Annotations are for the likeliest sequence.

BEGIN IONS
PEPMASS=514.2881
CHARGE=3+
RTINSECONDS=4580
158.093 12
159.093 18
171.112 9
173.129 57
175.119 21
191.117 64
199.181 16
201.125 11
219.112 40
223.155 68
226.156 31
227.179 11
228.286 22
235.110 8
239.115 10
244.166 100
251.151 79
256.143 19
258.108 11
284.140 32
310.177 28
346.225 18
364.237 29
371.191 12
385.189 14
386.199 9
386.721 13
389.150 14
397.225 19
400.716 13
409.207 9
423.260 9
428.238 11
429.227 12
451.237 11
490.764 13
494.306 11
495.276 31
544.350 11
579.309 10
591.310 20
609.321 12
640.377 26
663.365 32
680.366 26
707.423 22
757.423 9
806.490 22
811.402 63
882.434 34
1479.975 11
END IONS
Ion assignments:
y2: 244.166
y5: 640.377
b2: 251.151
b3: 364.237
b4: 495.276
b6: 663.365
b7^2: 400.716
b8^2: 451.237
y2-H2O: 226.156
b3-H2O: 346.225
b9-H2O^2: 490.764
a2: 223.155
internal TPW: 385.189
internal PWL: 397.225
immonium W: 159.093
Assignment: HLIMPAHTPWLPK, probability 0.99
Modified residues: none
Formula: C74H113N19O15S
Monoisotopic mass: 1539.8384 Da
Share of listed intensity explained: 41%
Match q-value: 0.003
Protein: Saccharopine dehydrogenase (NAD(+), L-glutamate-forming) (A0A8R1WK16)
Position in protein: 331-343
Taxon: Bombyx mori
Stretches of unproven order: H1-L2, P5-A6, P9-L11, P12-K13
Likely interfering peptide: FAMADALYK (2+), giving b2 219.112, y2 310.177, y3 423.260, y5 609.321, y6 680.366, y7 811.402, y8 882.434

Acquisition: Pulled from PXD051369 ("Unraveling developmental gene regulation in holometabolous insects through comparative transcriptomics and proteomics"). The sample was taken from Bombyx mori. The sample: material: whole animal; time: pupa, day 3 post-pupation; stage: pupa. Protease for the digest: trypsin. For these measurements the instrument was Orbitrap Exploris 480 and fragmentation was done by HCD.